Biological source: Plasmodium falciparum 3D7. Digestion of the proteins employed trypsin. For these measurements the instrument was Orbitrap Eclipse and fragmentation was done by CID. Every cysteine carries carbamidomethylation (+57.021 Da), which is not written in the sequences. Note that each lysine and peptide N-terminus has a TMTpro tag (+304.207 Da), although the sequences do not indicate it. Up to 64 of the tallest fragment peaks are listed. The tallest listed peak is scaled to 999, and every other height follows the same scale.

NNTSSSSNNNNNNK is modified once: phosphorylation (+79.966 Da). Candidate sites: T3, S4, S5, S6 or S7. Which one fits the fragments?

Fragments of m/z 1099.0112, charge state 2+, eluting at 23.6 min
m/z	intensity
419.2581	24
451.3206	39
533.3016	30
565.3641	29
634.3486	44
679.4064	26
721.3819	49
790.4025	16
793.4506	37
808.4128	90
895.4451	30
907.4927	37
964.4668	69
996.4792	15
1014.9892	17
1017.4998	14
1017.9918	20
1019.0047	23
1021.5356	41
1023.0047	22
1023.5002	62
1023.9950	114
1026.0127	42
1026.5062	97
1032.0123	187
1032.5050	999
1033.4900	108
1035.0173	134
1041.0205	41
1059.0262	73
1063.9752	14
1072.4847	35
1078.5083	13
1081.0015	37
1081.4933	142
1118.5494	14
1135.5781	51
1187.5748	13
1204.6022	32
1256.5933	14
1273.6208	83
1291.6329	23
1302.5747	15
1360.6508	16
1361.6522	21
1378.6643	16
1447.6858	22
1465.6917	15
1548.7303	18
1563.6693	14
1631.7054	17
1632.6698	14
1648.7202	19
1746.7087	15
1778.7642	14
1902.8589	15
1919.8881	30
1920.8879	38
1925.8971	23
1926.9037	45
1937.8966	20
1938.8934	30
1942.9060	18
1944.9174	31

Judged by b6 at 895.4451 and y8 at 1302.5747, the fit is to S7 and not to S6. The evidence from b5 at 808.4128, b6 at 895.4451 and y8 at 1302.5747 fits S7 and not S5. The signal assigned to b4 at 721.3819, b5 at 808.4128 and b6 at 895.4451 is compatible with S7 and not with S4. The modification is on S7: NNTSSSS[Phospho]NNNNNNK.

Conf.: 0.99
Assigned peaks:
y1: 451.3206
y2: 565.3641
y3: 679.4064
y4: 793.4506
y5: 907.4927
y6: 1021.5356
y7: 1135.5781
y8: 1302.5747
y11: 1563.6693
y13: 1778.7642
b1: 419.2581
b2: 533.3016
b3: 634.3486
b4: 721.3819
b5: 808.4128
b6: 895.4451
b12: 1632.6698
b13: 1746.7087
y7-NH3: 1118.5494
y8-H3PO4: 1204.6022
y9-H3PO4: 1291.6329
y10-H3PO4: 1378.6643
y11-H3PO4: 1465.6917
b5-H2O: 790.4025
b7-H3PO4: 964.4668
b8-H3PO4: 1078.5083
b13-H3PO4: 1648.7202